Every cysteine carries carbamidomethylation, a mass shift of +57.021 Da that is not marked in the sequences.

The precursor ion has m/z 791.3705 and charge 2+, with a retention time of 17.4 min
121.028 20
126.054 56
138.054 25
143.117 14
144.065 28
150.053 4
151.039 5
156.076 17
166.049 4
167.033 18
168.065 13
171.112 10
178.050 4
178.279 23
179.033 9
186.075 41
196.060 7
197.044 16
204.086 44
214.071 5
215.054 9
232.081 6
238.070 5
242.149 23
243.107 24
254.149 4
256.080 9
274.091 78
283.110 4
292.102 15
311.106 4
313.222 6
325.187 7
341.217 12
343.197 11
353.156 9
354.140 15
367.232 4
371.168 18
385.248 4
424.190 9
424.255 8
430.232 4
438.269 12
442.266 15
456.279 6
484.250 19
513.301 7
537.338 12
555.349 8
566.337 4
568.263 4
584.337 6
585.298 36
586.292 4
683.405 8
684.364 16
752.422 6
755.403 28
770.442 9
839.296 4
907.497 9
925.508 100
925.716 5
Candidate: AVAVTLQSH and O-linked sugar of composition HexNAc1Hex1NeuAc1 (+656.228 Da), position not fixed by the fragments, very likely
Ion assignments: 138.054 [oxonium HexNAc fragment]; 143.117 [a2]; 144.065 [oxonium HexNAc fragment]; 156.076 [y1]; 168.065 [oxonium HexNAc-2H2O]; 171.112 [b2]; 186.075 [oxonium HexNAc-H2O]; 204.086 [oxonium HexNAc]; 242.149 [b3]; 243.107 [y2]; 274.091 [oxonium NeuAc-H2O]; 292.102 [oxonium NeuAc]; 313.222 [a4]; 325.187 [internal TLQ-H2O]; 341.217 [b4]; 343.197 [internal TLQ]; 353.156 [y3-H2O]; 354.140 [y3-NH3]; 371.168 [y3]; 424.255 [b5-H2O]; 430.232 [internal TLQS]; 442.266 [b5]; 484.250 [y4]; 537.338 [b6-H2O]; 555.349 [b6]; 585.298 [y5]; 683.405 [b7]; 684.364 [y6]; 752.422 [b8-H2O]; 755.403 [y7]; 770.442 [b8]; 925.508 [Y0]

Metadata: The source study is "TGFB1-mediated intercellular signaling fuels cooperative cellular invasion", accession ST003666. Sample from Homo sapiens. Conditioned media from leader and follower cultures; label-free LC-MS/MS proteomics on Orbitrap Fusion Lumos, searched against human UniProtKB/Swiss-Prot. Conditions of this sample: material: conditioned medium; strain: leader subpopulation. The digest was prepared with trypsin. Spectra from Thermo Orbitrap Fusion Lumos Tribrid, fragmentation method HCD.